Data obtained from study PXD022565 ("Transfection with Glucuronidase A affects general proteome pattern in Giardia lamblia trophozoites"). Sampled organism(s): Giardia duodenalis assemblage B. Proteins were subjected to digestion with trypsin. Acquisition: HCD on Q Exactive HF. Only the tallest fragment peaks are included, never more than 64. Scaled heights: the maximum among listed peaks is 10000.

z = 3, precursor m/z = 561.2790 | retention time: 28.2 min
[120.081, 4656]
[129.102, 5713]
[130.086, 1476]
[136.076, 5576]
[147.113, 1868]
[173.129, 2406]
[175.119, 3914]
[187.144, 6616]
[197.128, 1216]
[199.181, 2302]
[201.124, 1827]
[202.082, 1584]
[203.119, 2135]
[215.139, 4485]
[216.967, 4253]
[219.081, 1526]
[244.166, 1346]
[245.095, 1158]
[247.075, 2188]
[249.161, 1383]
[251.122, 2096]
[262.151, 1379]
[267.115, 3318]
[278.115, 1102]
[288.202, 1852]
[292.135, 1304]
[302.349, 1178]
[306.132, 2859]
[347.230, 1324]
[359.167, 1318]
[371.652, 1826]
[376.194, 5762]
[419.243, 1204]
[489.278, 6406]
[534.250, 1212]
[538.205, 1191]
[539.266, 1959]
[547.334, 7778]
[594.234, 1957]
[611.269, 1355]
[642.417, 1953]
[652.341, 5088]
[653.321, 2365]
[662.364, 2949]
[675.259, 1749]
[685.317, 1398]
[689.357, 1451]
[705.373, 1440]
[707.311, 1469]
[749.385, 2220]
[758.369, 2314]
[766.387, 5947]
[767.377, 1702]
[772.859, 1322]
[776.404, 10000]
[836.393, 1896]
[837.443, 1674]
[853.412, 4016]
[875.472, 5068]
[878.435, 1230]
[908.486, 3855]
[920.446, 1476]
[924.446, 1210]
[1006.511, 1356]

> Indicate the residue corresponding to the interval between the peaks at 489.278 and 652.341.
gap=163.063; residue=tyrosine (Y); residue mass=163.063

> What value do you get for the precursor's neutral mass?
Multiplying (m/z − 1.00728) by 3 gives a neutral mass of 1680.815 Da.

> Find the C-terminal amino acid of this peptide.
Arginine, i.e. R.

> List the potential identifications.
#1 DKEALSNASNYLNSR (prob. 0.98)

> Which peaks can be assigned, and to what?
Y immonium = 136.08 | y1 = 175.12 | y2 = 262.15 | y3-NH3 = 359.17 | y3 = 376.19 | y4 = 489.28 | y5 = 652.34 | b7 = 758.37 | y6 = 766.39 | y7-NH3 = 836.39 | y7 = 853.41 | y8 = 924.45
Likely also present: M[+15.9949]FQDHMVNDFRPK/3 at m/z 560.93, with y1 = 147.11 | y2 = 244.17 | y4 = 547.33 | y5 = 662.36 | b5 = 675.26 | y6 = 776.40 | y7 = 875.47 | y8 = 1006.51